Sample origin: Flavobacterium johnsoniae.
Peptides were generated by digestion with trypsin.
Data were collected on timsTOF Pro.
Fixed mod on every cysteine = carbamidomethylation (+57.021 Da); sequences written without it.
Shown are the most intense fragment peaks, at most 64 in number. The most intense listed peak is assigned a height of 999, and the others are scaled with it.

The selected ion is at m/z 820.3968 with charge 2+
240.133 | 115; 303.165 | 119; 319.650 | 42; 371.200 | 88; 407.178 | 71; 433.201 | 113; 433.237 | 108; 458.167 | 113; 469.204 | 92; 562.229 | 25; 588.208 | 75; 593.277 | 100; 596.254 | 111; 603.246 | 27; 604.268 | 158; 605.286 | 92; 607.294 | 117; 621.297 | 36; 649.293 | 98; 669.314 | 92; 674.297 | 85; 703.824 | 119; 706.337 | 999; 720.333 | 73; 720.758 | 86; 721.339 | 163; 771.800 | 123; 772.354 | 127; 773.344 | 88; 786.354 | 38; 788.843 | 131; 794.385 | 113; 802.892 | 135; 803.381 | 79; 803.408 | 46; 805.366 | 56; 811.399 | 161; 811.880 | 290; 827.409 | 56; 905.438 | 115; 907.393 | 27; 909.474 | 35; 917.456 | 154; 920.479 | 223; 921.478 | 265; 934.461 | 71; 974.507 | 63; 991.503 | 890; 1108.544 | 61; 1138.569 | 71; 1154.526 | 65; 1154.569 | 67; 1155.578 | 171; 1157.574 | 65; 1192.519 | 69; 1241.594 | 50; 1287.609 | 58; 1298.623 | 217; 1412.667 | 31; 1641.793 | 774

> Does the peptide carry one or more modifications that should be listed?
No.

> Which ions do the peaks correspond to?
y4+ = 433.201; y6+ = 605.286; y7+ = 706.337; y9+ = 920.479; y10+ = 991.503; y11+ = 1154.569; y12+ = 1241.594; y12++ = 621.297; y13+ = 1298.623; y14+ = 1412.667; b7+ = 649.293; b8+ = 720.333; b10+ = 934.461; b6-NH3+ = 469.204; b9-H2O+ = 803.381; precursor-H2O++ = 811.399; precursor-NH3++ = 811.880

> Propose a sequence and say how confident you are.
GGLNGSYATITTADGNK
Assignment confidence: firm